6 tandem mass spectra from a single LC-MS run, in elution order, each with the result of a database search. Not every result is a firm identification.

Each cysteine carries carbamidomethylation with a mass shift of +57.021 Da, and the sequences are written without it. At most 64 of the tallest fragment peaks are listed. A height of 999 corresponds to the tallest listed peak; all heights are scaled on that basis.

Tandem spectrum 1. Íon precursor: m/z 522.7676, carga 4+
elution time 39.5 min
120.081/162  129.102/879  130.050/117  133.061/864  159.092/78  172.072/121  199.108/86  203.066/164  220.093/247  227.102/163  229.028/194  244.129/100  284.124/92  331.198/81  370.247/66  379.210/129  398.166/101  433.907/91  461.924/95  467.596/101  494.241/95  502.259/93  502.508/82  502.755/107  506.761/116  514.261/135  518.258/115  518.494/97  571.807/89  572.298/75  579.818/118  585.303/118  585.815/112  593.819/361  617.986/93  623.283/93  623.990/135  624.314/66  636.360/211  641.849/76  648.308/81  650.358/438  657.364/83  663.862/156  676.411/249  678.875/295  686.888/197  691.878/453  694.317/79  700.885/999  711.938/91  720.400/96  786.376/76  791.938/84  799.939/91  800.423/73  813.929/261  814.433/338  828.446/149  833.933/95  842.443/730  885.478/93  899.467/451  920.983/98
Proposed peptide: KSSRERPPTFLTPEGNASN (confidence 90%)
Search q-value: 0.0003; Protein's organism: Homo sapiens; Precursor neutral mass: 2087.041 Da; Order not shown by the fragments: K1-F10, P13-E14
Ion assignments:
immonium F 120.081
y1 133.061
internal GN 172.072
b2-NH3 199.108
y2-NH3 203.066
y2 220.093
internal PE 227.102
internal PEG 284.124
internal PEGN 398.166
b11+++ 433.907
b12+++ 467.596
precursor-H2O++++ 518.258
b10-NH3++ 585.303
b10++ 593.819
b11-NH3++ 641.849
b11++ 650.358
internal PPTFLT 657.364
b12-H2O++ 691.878
b12++ 700.885
b14++ 813.929
b14++ 13C 814.433
b15-NH3++ 833.933
b15++ 842.443
b16++ 899.467

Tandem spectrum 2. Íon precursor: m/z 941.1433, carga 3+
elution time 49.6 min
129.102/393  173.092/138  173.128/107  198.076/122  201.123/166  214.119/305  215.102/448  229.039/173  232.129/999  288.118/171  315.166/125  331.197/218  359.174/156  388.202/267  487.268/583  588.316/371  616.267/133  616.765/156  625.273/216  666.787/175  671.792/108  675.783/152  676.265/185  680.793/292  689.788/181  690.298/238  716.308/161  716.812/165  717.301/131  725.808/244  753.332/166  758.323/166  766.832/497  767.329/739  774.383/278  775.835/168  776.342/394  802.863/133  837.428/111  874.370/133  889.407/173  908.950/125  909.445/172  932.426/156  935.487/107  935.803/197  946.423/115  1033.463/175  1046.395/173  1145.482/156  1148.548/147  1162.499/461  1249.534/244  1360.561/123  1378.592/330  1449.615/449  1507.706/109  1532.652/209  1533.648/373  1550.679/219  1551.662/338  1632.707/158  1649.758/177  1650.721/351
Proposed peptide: KSRVVGNPFDSKTEQGPQVDETQFK (confidence 60%); or none of these (confidence 40%)
Precursor neutral mass: 2820.408 Da
Ion assignments:
y1-H2O 129.102
b15++ 837.428
y10 1148.548
Probably mixed in: KCVVTGEDGSESEATVNV [z=2] - y2 232.129, y3 331.197, b3 388.202, b4 487.268, b5 588.316, b7 774.383, b8 889.407, b10 1033.463, b11 1162.499, b12 1249.534, b14 1449.615

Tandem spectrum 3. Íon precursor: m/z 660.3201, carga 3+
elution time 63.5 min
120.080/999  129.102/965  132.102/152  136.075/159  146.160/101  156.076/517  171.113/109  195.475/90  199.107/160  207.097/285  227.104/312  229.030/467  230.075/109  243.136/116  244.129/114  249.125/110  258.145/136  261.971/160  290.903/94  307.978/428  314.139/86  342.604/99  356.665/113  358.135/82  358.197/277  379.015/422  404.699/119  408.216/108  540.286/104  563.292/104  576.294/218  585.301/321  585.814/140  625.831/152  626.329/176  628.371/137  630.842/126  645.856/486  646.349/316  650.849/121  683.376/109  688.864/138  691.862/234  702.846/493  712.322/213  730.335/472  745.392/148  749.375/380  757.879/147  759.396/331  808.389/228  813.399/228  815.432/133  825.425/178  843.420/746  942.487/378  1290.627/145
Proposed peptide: KEIENGHIFTVNDQFTS (confidence 90%)
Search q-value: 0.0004; Protein's organism: Homo sapiens; Precursor neutral mass: 1977.938 Da; Order not shown by the fragments: K1-E2, I3-H7, I8-T10, V11-N12, T16-S17
Ion assignments:
immonium F 120.080
y2 207.097
b2 258.145
internal NDQ 358.135
b7++ 404.699
b10-H2O++ 576.294
b10++ 585.301
b11-H2O++ 625.831
b11-NH3++ 626.329
b12++ 691.862
b13++ 749.375
b7 808.389
b14++ 813.399
y11-H2O 1290.627

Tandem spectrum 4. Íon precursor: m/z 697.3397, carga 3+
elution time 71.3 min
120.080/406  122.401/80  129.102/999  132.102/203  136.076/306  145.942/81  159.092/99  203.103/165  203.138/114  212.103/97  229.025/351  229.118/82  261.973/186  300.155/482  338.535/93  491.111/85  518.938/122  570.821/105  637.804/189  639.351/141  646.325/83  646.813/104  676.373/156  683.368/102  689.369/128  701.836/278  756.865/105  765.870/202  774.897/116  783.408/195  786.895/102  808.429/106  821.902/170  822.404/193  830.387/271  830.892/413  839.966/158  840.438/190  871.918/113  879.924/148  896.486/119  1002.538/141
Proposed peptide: KEMAEERAESLQQEVEAL (confidence 90%)
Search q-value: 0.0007; Protein's organism: Homo sapiens; Precursor neutral mass: 2088.997 Da; Order not shown by the fragments: K1-L11
Ion assignments:
y1 132.102
y2 203.138
b11++ 637.804
b12++ 701.836
b13-H2O++ 756.865
b13++ 765.870
b14++ 830.387
b14++ 13C 830.892
b15++ 879.924

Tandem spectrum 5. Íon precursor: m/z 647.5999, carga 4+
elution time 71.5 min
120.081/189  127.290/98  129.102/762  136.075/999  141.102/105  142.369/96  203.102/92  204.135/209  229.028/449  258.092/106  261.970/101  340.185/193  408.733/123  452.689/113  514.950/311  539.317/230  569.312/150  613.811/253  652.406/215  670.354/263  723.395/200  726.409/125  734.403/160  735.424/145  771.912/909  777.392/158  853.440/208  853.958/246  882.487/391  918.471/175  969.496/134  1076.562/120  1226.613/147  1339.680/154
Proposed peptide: KAPLEITEYPCVEVRIDKEIKG (confidence 90%)
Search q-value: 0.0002; Protein's organism: Homo sapiens; Precursor neutral mass: 2586.370 Da; Order not shown by the fragments: K1-E5, T7-E8, C11-I20, K21-G22
Ion assignments:
immonium Y 136.075
y2 204.135
internal PC 258.092
internal PLE 340.185
y13+++ 514.950
b5 539.317
y14+++ 569.312
b6 652.406
y12++ 723.395
y13++ 771.912
y14++ 853.440
b8 882.487

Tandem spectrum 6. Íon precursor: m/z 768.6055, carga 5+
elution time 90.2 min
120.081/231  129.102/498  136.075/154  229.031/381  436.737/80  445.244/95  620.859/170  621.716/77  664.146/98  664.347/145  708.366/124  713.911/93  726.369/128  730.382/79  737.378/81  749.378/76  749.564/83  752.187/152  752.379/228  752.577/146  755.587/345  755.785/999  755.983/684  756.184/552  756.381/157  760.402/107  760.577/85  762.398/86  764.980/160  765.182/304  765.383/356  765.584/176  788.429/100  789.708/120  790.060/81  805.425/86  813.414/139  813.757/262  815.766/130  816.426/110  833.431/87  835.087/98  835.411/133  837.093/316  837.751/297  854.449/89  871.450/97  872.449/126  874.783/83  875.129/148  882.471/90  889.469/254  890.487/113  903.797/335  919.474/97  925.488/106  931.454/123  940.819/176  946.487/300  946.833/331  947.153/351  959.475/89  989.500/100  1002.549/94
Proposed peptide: KPVVYSNTIQSLAAIVRAM[Oxidation]DTLGIEYGDKERKADA (confidence 90%)
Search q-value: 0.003; Protein's organism: Homo sapiens; Precursor neutral mass: 3837.991 Da; Order not shown by the fragments: K1-N7, A14-D20, T21-L22, I24-Y26, G27-A35
Ion assignments:
immonium Y 136.075
b8-NH3++ 436.737
b8++ 445.244
y13++ 726.369
b7 788.429
y22+++ 813.414
b23+++ 815.766
y15++ 833.431
y23+++ 837.093
b8-H2O 871.450
b8-NH3 872.449
y24+++ 874.783
b8 889.469
y25+++ 903.797
y26+++ 946.487
y9 989.500
b9 1002.549

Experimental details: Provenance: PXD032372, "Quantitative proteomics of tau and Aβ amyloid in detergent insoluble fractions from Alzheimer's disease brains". Taxonomy: Homo sapiens. Sample conditions: material: frontal cortex; clinical group: Alzheimer's disease. Enzyme used for proteolysis: Lys-N. Spectra were acquired by HCD fragmentation; the instrument was Orbitrap Eclipse.